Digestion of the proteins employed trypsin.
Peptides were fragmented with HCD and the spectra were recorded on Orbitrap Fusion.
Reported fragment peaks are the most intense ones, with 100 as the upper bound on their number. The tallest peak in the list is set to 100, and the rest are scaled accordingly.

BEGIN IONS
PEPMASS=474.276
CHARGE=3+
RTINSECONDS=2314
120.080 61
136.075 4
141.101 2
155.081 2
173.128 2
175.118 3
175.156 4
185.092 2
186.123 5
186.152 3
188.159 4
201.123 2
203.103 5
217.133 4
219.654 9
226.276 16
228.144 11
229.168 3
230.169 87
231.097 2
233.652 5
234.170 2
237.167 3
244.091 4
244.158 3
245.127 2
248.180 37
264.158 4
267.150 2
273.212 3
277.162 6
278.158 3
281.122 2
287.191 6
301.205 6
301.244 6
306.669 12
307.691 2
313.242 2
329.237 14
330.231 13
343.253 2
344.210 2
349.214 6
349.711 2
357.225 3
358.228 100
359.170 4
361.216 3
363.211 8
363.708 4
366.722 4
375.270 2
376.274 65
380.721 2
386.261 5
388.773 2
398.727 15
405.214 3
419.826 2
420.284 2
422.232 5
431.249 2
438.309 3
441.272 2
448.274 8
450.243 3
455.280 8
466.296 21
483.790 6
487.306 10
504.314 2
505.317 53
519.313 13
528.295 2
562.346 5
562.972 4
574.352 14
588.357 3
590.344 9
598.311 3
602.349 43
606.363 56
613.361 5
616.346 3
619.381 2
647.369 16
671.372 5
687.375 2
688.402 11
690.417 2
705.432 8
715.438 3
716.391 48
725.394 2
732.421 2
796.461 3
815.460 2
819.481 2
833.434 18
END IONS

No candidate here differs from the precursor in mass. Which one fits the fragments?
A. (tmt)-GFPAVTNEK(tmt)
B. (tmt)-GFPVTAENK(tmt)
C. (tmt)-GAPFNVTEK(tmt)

Choice C ((tmt)-GAPFNVTEK(tmt)). Matched fragment ions of the b and y series: 5 for A, 2 for B and 11 for C.

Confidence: near certain
Peak identities: b2 (358.228), cleaved tag (230.169), y1 (376.274), immonium F (120.080), y3 (606.363), y2 (505.317), b5 (716.391), b4 (602.349), a4 (574.352), a2 (330.231), y4-NH3 (688.402), y2-H2O (487.306), b3 (455.280), y4 (705.432), b1 (287.191), internal-TE-CO (203.103), internal-PFN (359.170), internal-PF-CO (217.133), y2-H2O²⁺ (244.158), y3-H2O (588.357), internal-VT-CO (173.128), internal-PF (245.127), y5 (819.481), internal-VT (201.123), b6 (815.460), internal-TE (231.097)